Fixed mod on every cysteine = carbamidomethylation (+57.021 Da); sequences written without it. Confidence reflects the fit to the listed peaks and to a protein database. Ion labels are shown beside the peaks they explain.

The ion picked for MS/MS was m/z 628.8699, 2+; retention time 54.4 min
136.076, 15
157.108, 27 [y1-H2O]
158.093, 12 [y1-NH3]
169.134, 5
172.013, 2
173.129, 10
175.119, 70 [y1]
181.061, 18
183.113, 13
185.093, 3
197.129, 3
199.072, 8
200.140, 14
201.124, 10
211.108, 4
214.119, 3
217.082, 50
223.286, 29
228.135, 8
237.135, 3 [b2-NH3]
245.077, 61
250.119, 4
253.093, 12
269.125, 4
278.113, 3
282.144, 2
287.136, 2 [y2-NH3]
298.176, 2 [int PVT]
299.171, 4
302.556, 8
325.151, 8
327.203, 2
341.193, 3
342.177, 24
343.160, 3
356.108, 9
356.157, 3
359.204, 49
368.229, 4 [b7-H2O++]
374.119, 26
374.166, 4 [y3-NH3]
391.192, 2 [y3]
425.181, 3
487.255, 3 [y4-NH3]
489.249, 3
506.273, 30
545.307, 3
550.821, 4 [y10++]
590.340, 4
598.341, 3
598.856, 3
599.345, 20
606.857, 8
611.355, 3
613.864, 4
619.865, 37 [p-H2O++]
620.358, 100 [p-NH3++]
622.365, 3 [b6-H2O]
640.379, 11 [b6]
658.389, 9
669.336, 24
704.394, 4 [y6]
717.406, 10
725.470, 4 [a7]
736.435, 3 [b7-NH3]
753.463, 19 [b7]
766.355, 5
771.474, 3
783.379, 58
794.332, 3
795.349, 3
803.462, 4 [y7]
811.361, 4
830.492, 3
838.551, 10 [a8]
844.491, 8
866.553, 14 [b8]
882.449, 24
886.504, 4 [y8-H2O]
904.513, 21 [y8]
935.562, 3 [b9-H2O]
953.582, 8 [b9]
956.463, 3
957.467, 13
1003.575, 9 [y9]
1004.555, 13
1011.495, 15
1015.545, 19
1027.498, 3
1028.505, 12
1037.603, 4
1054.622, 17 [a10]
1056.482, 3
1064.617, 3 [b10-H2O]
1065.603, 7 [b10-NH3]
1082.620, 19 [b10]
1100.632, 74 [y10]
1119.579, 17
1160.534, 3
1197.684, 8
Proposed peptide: RPVTVSILSER
Confidence in the match: almost certain
Modifications: none
Theoretical neutral mass: 1255.7248 Da
Error: +0.3 ppm
Explained intensity: 40%
Bonds covered: 10 of 10
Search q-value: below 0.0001
From protein: 5-oxoprolinase (KK1_023605, A0A151T2D5)
Observed mass: 1255.725 Da
Residues whose order the peaks leave open: none
Looks chimeric with: DEEVNYFPSR (2+), giving b2 245.077, y3 359.204, b3 374.119, y4 506.273, y5 669.336, y6 783.379, y7 882.449, y8 1011.495

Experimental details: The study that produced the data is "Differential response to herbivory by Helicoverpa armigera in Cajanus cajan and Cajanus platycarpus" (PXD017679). Sample from Cajanus cajan. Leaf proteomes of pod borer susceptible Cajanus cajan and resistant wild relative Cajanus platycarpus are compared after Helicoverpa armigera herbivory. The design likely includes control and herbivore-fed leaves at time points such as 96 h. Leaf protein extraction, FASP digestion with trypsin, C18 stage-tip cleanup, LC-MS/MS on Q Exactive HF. Recorded for this sample: material: leaf. The enzyme used for digestion was trypsin. Spectra were acquired on Q Exactive HF.